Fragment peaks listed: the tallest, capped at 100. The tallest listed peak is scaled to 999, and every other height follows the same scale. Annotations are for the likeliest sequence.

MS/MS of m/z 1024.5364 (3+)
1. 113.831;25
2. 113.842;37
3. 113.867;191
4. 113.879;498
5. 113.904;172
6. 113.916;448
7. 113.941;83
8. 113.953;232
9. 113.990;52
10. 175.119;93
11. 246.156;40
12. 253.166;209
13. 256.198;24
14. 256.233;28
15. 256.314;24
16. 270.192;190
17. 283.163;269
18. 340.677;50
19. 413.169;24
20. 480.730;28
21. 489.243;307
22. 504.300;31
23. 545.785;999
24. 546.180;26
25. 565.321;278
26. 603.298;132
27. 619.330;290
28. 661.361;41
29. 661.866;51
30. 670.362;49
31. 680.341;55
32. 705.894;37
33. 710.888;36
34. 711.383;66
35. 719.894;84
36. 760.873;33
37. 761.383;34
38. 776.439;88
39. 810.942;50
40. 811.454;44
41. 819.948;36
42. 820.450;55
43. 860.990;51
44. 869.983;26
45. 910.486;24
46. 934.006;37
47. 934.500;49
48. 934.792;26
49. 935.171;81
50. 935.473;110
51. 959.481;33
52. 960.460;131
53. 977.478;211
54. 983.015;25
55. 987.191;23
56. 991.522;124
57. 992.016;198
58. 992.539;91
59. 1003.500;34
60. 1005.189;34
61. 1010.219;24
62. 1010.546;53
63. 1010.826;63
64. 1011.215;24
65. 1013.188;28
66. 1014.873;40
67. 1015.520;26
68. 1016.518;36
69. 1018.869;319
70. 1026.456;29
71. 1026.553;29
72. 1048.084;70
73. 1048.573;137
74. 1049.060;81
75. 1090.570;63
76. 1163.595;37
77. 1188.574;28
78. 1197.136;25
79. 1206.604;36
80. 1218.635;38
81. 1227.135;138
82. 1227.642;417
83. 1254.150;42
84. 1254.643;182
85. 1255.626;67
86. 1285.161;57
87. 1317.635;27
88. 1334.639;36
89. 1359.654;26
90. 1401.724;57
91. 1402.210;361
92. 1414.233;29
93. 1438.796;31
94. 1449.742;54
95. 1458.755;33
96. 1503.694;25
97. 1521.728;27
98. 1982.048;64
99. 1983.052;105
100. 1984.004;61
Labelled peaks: y1 = 175.119; y2 = 246.156; y4 = 565.321; y4^2 = 283.163; y5 = 680.341; y5^2 = 340.677; y8 = 977.478; y8^2 = 489.243; y9 = 1090.570; y9^2 = 545.785; y10^2 = 603.298; y11 = 1334.639; y13^2 = 760.873; y22^2 = 1227.135; b2 = 270.192; b4 = 504.300; b5 = 619.330; b7 = 910.486; b12^2 = 670.362; b13 = 1438.796; b13^2 = 719.894; b14^2 = 776.439; b15^2 = 819.948; b17^2 = 934.006; b18 = 1982.048; b18^2 = 991.522; b23^2 = 1254.150; y8-H2O = 959.481; y8-NH3 = 960.460; y8-NH3^2 = 480.730; y10-NH3 = 1188.574; y13-NH3 = 1503.694; y22-NH3^2 = 1218.635; b2-NH3 = 253.166; b12-H2O^2 = 661.361; b13-H2O^2 = 710.888; b13-NH3^2 = 711.383; b15-H2O^2 = 810.942; b18-NH3^2 = 983.015; prec-NH3^3 = 1018.869; PAED internal = 413.169; b12-H2O^2 M+1 = 661.866; b15^2 M+1 = 820.450; b17^2 M+1 = 934.500; b18^2 M+1 = 992.016; b18 M+1 = 1983.052
Possible sequences:
1. LRPHDKYLSAASVISVEDIPAEDYRAR | 0.99
Modifications: none; Formula: C135H215N39O43; Precursor mass error: +1.2 ppm; Share of listed intensity explained: 54%; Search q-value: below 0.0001; Protein: Transcription termination factor Rho (rho, B2UR37); Protein positions: 163-189; Neutral mass: 3070.587 Da; Residues the ladder does not order: L1-R2, P3-H4, K6-Y7, L8-S12, P20-E22, Y24-R25

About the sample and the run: organism=Akkermansia muciniphila ATCC BAA-835. The sample: strain: MucT (ATCC BAA-835); material: cells; medium: basal medium; treatment: vehicle control; time: 21 h. Protein digestion was performed with trypsin. Fragment spectra were generated by HCD and measured on Orbitrap Exploris 480.